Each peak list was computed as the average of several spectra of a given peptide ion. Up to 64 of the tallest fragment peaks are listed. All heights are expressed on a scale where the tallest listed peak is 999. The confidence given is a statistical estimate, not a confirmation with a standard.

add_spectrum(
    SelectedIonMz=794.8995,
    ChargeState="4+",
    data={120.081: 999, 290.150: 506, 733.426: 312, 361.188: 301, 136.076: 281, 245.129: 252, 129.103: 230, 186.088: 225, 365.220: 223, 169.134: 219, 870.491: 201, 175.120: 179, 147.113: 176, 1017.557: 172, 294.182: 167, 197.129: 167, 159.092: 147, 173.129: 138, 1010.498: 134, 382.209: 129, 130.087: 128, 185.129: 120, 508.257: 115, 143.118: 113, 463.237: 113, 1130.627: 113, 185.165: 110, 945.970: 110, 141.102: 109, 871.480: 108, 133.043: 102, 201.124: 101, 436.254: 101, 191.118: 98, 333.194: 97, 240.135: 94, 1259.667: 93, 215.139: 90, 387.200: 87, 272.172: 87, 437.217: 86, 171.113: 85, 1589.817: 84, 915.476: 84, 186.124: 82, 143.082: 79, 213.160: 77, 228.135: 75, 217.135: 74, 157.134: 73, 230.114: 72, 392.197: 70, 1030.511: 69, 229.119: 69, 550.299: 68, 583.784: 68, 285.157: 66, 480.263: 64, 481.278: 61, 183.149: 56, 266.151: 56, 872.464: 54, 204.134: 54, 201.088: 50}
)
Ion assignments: {"y1": 147.113, "y2": 294.182, "y3": 365.220, "y7": 733.426, "y8": 870.491, "y9": 1017.557, "y10": 1130.627, "y14": 1589.817, "y17++": 945.970, "y18++": 1010.498, "b2": 143.082, "b3": 290.150, "b4": 361.188, "b5": 508.257, "b9": 872.464, "y1-H2O": 129.103, "y1-NH3": 130.087, "a4": 333.194, "a5": 480.263, "int(VA-CO)": 143.118, "int(LA-CO)": 157.134, "int(PV-CO)": 169.134, "int(VA)": 171.113, "int(LA)": 185.129, "int(PV)": 197.129, "int(VE-CO)": 201.124, "int(TL)": 215.139, "int(FP-CO)": 217.135, "int(VE)": 229.119, "int(FP)": 245.129, "int(PAP)": 266.151, "int(AFPA)": 387.200, "int(PAPVA)": 436.254, "int(AFAF)": 437.217, "int(FAFP)": 463.237, "imm. F": 120.081, "imm. C(cam)": 133.043, "y8 iso1": 871.480}
Suggested sequence: AAFAFPAPVAN[Deamidated]VESDVGC[Carbamidomethyl]LELFHGPTLAFK (prob. 0.99)
Chemical formula: C148H218N34O42S; Calculated mass: 3175.5689 Da; Matched intensity: 70%; Bonds covered: 15 of 29; Residues the ladder does not order: P6-V9, A10-V12, S14-V16, G17-E20, G24-L27

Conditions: organism=Escherichia coli. Fragmentation was carried out by HCD.